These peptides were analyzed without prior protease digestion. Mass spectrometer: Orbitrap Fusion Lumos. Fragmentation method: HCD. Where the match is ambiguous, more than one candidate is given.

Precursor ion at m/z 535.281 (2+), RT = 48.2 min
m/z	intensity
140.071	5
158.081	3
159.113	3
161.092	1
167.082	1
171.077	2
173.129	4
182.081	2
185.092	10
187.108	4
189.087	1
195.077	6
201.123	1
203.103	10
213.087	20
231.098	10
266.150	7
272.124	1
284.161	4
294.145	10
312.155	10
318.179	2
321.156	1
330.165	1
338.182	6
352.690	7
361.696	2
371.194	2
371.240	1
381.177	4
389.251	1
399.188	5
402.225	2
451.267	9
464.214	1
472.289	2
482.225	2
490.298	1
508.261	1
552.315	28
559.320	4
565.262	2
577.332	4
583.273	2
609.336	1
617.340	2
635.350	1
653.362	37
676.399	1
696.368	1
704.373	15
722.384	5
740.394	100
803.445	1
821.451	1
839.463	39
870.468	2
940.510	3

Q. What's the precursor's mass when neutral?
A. 1068.547 Da [(m/z − 1.00728) × 2].

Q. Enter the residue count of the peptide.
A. 9 amino acid residues.

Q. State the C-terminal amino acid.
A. Tyrosine [Y].

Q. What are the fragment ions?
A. 182.081 = y1, 338.182 = y2, 451.267 = y3, 552.315 = y4, 653.362 = y5, 740.394 = y6, 839.463 = y7, 940.510 = y8, 231.098 = b2, 330.165 = b3, 321.156 = y2-NH3, 635.350 = y5-H2O, 318.179 = y5-H2O++, 722.384 = y6-H2O, 361.696 = y6-H2O++, 821.451 = y7-H2O, 213.087 = b2-H2O, 312.155 = b3-H2O, 399.188 = b4-H2O, 870.468 = b8-H2O, 203.103 = a2, 159.113 = int VS-CO, 161.092 = int ST-CO, 171.077 = int ST-H2O, 173.129 = int TV-CO, 187.108 = int VS, 189.087 = int ST, 201.123 = int TV, 371.240 = int TLR, 472.289 = int TTLR

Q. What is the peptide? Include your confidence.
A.
1. ETVSTTLRY - 99%

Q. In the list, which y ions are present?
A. y1, y2, y3, y4, y5, y6, y7 and y8.